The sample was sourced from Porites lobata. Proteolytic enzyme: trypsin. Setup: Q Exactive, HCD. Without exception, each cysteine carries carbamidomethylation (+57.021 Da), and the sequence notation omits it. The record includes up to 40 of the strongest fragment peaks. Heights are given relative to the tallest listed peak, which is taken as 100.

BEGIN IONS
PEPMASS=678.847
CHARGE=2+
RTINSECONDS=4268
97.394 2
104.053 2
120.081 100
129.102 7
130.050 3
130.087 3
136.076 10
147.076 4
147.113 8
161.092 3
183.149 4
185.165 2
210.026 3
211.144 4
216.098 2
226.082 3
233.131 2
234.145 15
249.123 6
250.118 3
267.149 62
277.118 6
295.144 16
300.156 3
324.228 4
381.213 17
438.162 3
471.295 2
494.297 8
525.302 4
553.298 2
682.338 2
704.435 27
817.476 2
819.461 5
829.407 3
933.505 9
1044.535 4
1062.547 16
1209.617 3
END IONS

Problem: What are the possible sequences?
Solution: FFENDPLLFSK
Reliability: very high
Also possible: none close

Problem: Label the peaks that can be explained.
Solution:
F immonium 120.08
y1-H2O 129.10
y1-NH3 130.09
y1 147.11
internal-PL-CO 183.15
internal-PL 211.14
y2 234.15
internal-FE-CO 249.12
a2 267.15
internal-FE 277.12
b2 295.14
internal-PLL 324.23
y3 381.21
internal-PLLF 471.30
y4 494.30
y6 704.44
y7 819.46
y8 933.51
y9-H2O 1044.54
y9 1062.55
y10 1209.62